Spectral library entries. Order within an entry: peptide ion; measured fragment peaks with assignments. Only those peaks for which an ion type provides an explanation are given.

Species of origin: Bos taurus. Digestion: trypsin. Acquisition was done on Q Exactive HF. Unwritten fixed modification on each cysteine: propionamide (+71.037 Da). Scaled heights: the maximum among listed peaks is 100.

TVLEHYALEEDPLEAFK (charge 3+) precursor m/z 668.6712
147.11/10 [y1]
173.13/100 [a2]
183.15/14 [internal PL-CO]
201.12/37 [b2]
211.14/10 [internal PL]
243.13/10 [internal LE]
294.18/9 [y2]
352.70/13 [y6²⁺]
365.22/15 [y3]
380.19/12 [internal LEH]
580.30/11 [b5]
704.39/61 [y6]
743.36/9 [b6]
814.41/21 [b7]
819.42/18 [y7]
902.43/8 [y15²⁺]
920.46/13 [b16-H2O²⁺]
927.48/11 [b8]
948.47/18 [y8]
1077.50/10 [y9]
1261.65/9 [y11]
Estimated probability: 99%